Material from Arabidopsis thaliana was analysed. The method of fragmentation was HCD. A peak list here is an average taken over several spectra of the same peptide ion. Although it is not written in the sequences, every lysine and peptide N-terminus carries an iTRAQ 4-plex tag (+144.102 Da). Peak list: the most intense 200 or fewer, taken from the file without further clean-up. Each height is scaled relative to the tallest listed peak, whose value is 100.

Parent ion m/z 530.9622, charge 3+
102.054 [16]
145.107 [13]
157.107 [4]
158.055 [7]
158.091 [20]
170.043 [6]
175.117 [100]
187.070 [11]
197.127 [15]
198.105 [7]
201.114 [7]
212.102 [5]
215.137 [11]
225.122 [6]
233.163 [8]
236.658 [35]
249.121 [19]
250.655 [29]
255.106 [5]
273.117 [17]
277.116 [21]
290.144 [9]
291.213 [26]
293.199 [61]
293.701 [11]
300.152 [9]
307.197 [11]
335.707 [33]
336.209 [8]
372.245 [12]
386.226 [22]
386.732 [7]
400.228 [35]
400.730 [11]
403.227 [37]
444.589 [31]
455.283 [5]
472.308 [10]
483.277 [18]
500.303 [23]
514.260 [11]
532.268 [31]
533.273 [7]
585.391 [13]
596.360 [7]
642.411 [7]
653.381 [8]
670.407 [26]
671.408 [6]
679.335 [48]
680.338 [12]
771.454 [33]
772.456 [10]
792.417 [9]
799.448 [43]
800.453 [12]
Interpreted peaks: 102.05 (E immonium), 145.11 (intact tag), 157.11 (y1-H2O), 158.09 (y1-NH3), 175.12 (y1), 187.07 (GE internal), 249.12 (FE-CO internal), 250.66 (b3 2+), 273.12 (y2-NH3), 277.12 (FE internal), 290.14 (y2), 300.15 (LGE internal), 307.20 (b4 2+), 335.71 (b5 2+), 336.21 (b5 2+ isotope), 372.25 (b2), 400.23 (b6 2+), 400.73 (b6 2+ isotope), 403.23 (y3), 472.31 (a3), 483.28 (b3-NH3), 500.30 (b3), 514.26 (y4-H2O), 596.36 (b4-NH3), 642.41 (a5), 653.38 (b5-NH3), 670.41 (b5), 671.41 (b5 isotope), 679.34 (y5), 680.34 (y5 isotope), 771.45 (a6), 772.46 (a6 isotope), 792.42 (y6), 799.45 (b6), 800.45 (b6 isotope)
First choice: RAQLGEIFELDR
Certainty: 99%
Share of listed intensity explained: 68%
Bonds covered: 9 of 11
Source protein: Photosystem II CP47 reaction center protein (psbB, P56777)
Protein's organism: Arabidopsis thaliana
Order taken from the database: R1-A2, F8-E9